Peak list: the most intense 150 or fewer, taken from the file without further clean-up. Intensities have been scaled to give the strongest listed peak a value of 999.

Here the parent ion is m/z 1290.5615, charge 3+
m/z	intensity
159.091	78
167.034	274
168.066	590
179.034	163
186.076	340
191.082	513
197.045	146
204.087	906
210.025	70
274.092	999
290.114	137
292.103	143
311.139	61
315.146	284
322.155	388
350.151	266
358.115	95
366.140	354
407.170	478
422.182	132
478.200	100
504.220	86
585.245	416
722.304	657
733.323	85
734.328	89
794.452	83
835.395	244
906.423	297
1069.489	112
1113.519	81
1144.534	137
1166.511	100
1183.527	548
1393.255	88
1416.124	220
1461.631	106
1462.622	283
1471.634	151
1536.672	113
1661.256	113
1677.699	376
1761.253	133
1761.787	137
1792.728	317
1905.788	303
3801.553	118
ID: YWGAASYLQTGNDDHWVIDTDYDNYAIHYSC(cam)R (90%)
Modified residues: carbamidomethylation on C31
Calculated monoisotopic mass: 3868.6489 Da
Protein match: Plasma retinol-binding protein II (RETB1, B5X9G7)
Location: 105-136
Species: Salmo salar
What each peak is: [(159.091, "immonium W"), (315.146, "WGA internal"), (322.155, "a2"), (350.151, "b2"), (407.170, "b3"), (422.182, "y3"), (585.245, "y4"), (722.304, "y5"), (835.395, "y6"), (906.423, "y7"), (1069.489, "y8"), (1166.511, "y9-NH3"), (1183.527, "y9"), (1461.631, "y11"), (1677.699, "y13"), (1792.728, "y14"), (1905.788, "y15")]

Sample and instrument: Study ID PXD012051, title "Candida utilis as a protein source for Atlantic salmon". Sample species: Salmo salar. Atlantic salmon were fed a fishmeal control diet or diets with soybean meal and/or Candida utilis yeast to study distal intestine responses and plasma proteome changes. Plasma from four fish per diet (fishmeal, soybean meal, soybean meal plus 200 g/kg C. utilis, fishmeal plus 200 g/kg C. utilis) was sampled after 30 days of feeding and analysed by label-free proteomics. Experimental condition: material: blood plasma. Proteins were subjected to digestion with trypsin. Instrument | Q Exactive.